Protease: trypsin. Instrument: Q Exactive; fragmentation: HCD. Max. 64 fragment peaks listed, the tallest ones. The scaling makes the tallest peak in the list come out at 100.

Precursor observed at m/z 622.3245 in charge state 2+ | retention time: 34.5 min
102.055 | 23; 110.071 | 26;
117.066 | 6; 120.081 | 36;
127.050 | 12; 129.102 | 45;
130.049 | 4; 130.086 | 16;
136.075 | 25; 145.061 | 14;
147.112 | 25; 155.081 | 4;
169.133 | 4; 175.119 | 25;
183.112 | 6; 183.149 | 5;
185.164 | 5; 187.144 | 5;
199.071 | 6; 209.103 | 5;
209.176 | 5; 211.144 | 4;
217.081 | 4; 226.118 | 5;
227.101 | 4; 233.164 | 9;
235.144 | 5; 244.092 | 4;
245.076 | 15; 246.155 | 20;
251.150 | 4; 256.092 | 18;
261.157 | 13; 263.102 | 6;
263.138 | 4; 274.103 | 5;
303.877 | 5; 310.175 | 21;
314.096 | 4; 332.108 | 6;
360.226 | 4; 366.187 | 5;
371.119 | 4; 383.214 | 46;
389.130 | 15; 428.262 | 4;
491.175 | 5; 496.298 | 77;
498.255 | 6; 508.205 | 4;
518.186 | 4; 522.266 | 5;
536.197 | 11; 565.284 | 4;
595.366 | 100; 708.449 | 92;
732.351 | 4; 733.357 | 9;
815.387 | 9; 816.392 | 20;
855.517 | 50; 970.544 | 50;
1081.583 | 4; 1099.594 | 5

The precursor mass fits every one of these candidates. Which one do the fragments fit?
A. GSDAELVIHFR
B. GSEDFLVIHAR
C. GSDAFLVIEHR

GSEDFLVIHAR, option B. Matched b and y ions: 3 for A, 14 for B and 3 for C.

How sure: 99%
Fragment ions: {"175.119": "y1 +R", "246.155": "y2 +A", "383.214": "y3 +H", "496.298": "y4 +I", "595.366": "y5 +V", "708.449": "y6 +L", "855.517": "y7 +F", "428.262": "y7^2", "970.544": "y8 +D", "1099.594": "y9 +E", "145.061": "b2 +GS", "274.103": "b3 +E", "389.130": "b4 +D", "536.197": "b5 +F", "366.187": "y3-NH3", "1081.583": "y9-H2O", "127.050": "b2-H2O", "256.092": "b3-H2O", "371.119": "b4-H2O", "518.186": "b5-H2O", "117.066": "a2", "508.205": "a5", "199.071": "internal-SE-H2O", "209.103": "internal-HA", "217.081": "internal-SE", "233.164": "internal-FL-CO", "245.076": "internal-ED", "251.150": "internal-IH", "261.157": "internal-FL", "263.102": "internal-DF", "314.096": "internal-SED-H2O", "332.108": "internal-SED", "360.226": "internal-FLV", "102.055": "Imm-E", "110.071": "Imm-H", "120.081": "Imm-F"}